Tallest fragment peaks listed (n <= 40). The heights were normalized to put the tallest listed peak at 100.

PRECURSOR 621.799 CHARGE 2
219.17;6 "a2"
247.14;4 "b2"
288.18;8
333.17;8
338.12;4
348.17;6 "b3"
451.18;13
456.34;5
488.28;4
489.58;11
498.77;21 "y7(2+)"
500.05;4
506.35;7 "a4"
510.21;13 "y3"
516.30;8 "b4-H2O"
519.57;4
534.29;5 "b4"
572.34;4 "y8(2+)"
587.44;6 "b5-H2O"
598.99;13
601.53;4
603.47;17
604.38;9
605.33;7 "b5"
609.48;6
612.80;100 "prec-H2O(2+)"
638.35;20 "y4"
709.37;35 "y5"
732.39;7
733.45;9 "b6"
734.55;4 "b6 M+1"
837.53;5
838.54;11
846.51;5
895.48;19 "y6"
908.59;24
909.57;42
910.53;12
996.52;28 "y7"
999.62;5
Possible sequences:
  VFTWAQYD[+57.0215]R (confidence 70%)
  none of these (confidence 30%)

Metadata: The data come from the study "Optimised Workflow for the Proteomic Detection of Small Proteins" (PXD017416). The specimen is from Bacillus subtilis subsp. subtilis str. 168. Recorded for this sample: strain: 168 trp+; material: cells; extract: trypsin digest; method: LTQ Orbitrap Elite, CID. For digestion, trypsin was used. Peptides were fragmented with CID. Low-resolution MS/MS; allow 0.5 m/z on fragment masses.